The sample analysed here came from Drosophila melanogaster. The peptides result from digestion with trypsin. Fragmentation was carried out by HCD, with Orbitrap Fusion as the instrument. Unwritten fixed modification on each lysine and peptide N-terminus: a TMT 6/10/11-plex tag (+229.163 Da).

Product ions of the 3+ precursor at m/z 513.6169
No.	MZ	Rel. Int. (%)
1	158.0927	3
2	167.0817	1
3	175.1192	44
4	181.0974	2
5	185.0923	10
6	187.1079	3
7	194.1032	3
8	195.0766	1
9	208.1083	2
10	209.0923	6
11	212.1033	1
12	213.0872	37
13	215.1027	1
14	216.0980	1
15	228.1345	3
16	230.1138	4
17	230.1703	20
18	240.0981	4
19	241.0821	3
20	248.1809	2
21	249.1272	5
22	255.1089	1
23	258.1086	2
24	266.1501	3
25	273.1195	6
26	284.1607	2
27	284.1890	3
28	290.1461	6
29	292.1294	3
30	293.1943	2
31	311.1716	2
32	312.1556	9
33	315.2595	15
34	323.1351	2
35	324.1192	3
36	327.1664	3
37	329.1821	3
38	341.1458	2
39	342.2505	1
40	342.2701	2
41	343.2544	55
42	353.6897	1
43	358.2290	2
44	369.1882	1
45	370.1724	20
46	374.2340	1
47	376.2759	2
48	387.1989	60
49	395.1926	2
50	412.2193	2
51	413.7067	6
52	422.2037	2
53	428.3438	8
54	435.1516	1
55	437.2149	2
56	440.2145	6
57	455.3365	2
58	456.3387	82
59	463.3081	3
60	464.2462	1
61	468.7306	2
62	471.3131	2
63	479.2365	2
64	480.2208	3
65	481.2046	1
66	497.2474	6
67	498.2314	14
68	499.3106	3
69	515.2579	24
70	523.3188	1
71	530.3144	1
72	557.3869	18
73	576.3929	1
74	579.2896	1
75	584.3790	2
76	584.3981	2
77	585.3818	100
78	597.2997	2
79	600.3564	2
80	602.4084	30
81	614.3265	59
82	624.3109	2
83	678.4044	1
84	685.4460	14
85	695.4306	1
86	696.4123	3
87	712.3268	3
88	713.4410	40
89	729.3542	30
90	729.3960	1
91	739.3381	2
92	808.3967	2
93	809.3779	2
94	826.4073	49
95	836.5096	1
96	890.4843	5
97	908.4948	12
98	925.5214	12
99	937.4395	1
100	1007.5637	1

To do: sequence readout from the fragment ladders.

Since the precursor at m/z 513.6169 has charge 3+, its neutral mass is 1537.829 Da.

Start at 19.018 (water plus a proton) and follow the y series from the C-terminus:
y1 175.1192: +156.1014 = R
y2 290.1461: +115.0269 = D
y3 387.1989: +97.0528 = P
y4 515.2579: +128.0590 = Q
y5 614.3265: +99.0686 = V
y6 729.3542: +115.0277 = D
y7 826.4073: +97.0531 = P
MH+ exceeds the last y ion by 712.43, corresponding to a stretch of undetermined residues

b series, N-terminal end first, starting from the mass of a proton (1.007):
b1 343.2544: +342.2471 = L/I with the terminal +229.16
b2 456.3387: +113.0843 = L/I
b3 585.3818: +129.0431 = E
b4 713.4410: +128.0592 = Q
b6 925.5214: +212.0804 = a mass that would fit D + P

The spectrum matches LLEQPDVQPDR, whose calculated mass is 1537.830 Da. These steps cannot tell L from I.

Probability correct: 99%
Peaks accounted for: 175.1192 (y1), 290.1461 (y2), 387.1989 (y3), 194.1032 (y3²⁺), 515.2579 (y4), 614.3265 (y5), 729.3542 (y6), 826.4073 (y7), 413.7067 (y7²⁺), 343.2544 (b1), 456.3387 (b2), 585.3818 (b3), 713.4410 (b4), 925.5214 (b6), 158.0927 (y1-NH3), 273.1195 (y2-NH3), 369.1882 (y3-H2O), 370.1724 (y3-NH3), 497.2474 (y4-H2O), 498.2314 (y4-NH3), 249.1272 (y4-H2O²⁺), 597.2997 (y5-NH3), 712.3268 (y6-NH3), 808.3967 (y7-H2O), 809.3779 (y7-NH3), 937.4395 (y8-NH3), 468.7306 (y8-H2O²⁺), 695.4306 (b4-H2O), 696.4123 (b4-NH3), 908.4948 (b6-NH3), 1007.5637 (b7-NH3), 315.2595 (a1), 428.3438 (a2), 557.3869 (a3), 685.4460 (a4), 185.0923 (int(PD-CO)), 187.1079 (int(DV-CO)), 213.0872 (int(PD)), 215.1027 (int(DV)), 228.1345 (int(VQ)), 230.1138 (int(EQ-CO)), 240.0981 (int(EQ-H2O)), 258.1086 (int(EQ)), 312.1556 (int(PDV)), 341.1458 (int(QPD)), 440.2145 (int(QPDV)), 230.1703 (intact tag)